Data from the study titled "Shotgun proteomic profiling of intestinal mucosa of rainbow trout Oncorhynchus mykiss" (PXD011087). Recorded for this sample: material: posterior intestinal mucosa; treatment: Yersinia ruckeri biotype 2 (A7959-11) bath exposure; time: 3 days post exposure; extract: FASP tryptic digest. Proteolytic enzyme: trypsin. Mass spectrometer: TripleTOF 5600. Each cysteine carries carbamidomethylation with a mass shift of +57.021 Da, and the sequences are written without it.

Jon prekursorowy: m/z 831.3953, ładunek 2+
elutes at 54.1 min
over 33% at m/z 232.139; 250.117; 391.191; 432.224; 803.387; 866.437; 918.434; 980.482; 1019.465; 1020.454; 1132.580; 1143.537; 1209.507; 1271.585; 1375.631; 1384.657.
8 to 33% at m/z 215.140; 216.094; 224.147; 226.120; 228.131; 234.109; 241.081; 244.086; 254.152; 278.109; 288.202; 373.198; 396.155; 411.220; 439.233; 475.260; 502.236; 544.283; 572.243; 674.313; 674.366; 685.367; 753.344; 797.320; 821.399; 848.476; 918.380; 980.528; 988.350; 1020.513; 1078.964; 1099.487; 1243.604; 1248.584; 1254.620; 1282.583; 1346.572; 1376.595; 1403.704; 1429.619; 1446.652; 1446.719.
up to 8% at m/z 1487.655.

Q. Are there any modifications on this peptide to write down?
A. No, nothing to report.

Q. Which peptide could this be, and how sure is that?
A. NYLQYNLYDQAEK - 99%

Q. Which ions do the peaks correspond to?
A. 475.260 [y4], 753.344 [y6], 866.437 [y7], 980.482 [y8], 1143.537 [y9], 1271.585 [y10], 1384.657 [y11], 278.109 [b2], 391.191 [b3], 502.236 [b4-NH3], 250.117 [a2]